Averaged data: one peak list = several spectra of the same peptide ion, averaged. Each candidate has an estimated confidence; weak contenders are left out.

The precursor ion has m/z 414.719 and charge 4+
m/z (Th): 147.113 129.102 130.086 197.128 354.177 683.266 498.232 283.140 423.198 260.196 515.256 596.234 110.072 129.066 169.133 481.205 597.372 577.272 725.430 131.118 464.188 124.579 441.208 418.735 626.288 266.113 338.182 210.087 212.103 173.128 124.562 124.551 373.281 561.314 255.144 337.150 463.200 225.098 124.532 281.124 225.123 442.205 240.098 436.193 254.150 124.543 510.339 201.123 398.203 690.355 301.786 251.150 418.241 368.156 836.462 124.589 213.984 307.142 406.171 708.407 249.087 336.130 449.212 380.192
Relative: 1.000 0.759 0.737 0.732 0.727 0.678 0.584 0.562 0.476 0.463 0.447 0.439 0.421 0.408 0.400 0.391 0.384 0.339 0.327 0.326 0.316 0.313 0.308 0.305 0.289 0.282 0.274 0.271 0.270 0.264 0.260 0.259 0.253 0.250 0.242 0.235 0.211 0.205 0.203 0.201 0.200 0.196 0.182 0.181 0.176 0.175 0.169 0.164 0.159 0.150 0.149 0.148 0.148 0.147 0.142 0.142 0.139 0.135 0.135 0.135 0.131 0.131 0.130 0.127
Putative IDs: {"M(ox)QAASGQLQQSHLLK": "90%"}
Modified residues: oxidation on M1 | Matched intensity: 43% | Cleavages seen: 6 of 14 | Protein match: Large ribosomal subunit protein uL29 (rpmC, P0A7M6) | Residues: 30-44 | Species: Escherichia coli | Order not fixed by the main ion series: M1-Q9
Matched peaks: 147.113 y1 | 129.102 y1-H2O | 130.086 y1-NH3 | 354.177 b4-CH4SO | 498.232 b6-CH4SO | 283.140 b3-CH4SO | 260.196 y2 | 110.072 H immonium | 597.372 y5 | 725.430 y6 | 441.208 b5-CH4SO | 418.735 y7-NH3^2 | 626.288 b7-CH4SO | 338.182 int(SHL) | 212.103 b2-CH4SO | 373.281 y3 | 442.205 b5-CH4SO 13C | 510.339 y4 | 418.241 y7-H2O^2 | 836.462 y7-NH3 | 708.407 y6-NH3

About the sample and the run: Taxon: Escherichia coli. Fragmentation used: HCD.